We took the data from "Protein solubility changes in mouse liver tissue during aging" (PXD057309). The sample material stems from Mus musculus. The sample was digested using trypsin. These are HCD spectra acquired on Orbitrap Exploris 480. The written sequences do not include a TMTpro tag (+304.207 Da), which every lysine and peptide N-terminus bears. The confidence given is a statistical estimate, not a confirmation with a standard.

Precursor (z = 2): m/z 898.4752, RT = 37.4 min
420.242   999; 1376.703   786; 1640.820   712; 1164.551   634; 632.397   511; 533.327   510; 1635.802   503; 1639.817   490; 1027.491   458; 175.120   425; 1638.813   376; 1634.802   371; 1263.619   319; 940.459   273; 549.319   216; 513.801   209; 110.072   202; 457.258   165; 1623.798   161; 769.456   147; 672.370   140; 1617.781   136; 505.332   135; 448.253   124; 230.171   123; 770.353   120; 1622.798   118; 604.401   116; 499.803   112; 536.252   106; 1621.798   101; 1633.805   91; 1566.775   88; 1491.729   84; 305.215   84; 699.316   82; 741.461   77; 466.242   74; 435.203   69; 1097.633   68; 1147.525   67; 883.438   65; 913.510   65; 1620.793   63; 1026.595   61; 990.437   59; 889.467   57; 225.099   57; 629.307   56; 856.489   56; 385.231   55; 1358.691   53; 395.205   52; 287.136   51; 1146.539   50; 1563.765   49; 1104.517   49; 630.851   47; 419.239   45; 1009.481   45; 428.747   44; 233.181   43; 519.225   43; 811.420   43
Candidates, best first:
#1 DIVHSGLAYTMER [very strong]
Matched intensity: 66%
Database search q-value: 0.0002
Protein: Glutamate dehydrogenase 1, mitochondrial (Glud1, P26443)
Protein positions: 504-516
Organism: Mus musculus
Fragment assignments: imm(H) (110.072), y1 (175.120), internal-HS (225.099), y2-NH3 (287.136), tag ion (305.215), internal-HSGL (395.205), b1 (420.242), y3 (435.203), b6-H2O++ (448.253), b6++ (457.258), a2 (505.332), b7++ (513.801), y4-NH3 (519.225), b2 (533.327), y4 (536.252), b8++ (549.319), a3 (604.401), b9++ (630.851), b3 (632.397), b10-H2O++ (672.370), y5 (699.316), a4 (741.461), b4 (769.456), y6 (770.353), b12++ (811.420), b5 (856.489), y7 (883.438), parent-H2O++ (889.467), b6 (913.510), y8 (940.459), y9-H2O (1009.481), b7 (1026.595), y9 (1027.491), b8 (1097.633), y10-H2O (1146.539), y10-NH3 (1147.525), y10 (1164.551), y11 (1263.619), y12-H2O (1358.691), y12 (1376.703)